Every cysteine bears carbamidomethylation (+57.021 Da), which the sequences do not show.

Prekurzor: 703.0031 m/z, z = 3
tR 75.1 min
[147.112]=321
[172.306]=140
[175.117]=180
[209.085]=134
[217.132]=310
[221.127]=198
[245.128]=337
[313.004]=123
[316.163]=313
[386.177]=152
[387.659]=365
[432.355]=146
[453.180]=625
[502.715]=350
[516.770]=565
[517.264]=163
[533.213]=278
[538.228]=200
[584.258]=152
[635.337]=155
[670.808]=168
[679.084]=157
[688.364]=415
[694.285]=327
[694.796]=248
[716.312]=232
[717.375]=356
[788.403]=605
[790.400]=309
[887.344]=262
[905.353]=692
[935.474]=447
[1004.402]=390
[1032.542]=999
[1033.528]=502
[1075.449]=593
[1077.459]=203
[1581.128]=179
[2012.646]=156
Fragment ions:
147.112: y1
217.132: int. PF-CO
245.128: int. PF
316.163: int. APF
387.659: b7++
453.180: b8++
502.715: b9++
516.770: y10++
533.213: b4
538.228: b10++
717.375: y7
788.403: y8
887.344: b8-H2O
905.353: b8
935.474: y9
1032.542: y10
1075.449: b10
Top candidate: EHEHPSGMVAPFAAEEALGK (prob. 0.90)
PTMs: none
Calculated mass: 2105.9840 Da
Mass error: +1.6 ppm
Intensity explained: 61%
Bonds covered: 9 of 19
Protein: Sporulation killing factor biosynthesis and export (BATR1942_19585, A0ABM5M3Y6)

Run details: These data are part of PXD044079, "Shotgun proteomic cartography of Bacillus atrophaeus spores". The sample was sourced from Bacillus atrophaeus ATCC 9372. Sample conditions: strain: ATCC 9372; material: spores; extract: SDS-PAGE single band, trypsin digest. Enzyme used for proteolysis: trypsin. Instrument = Q Exactive HF.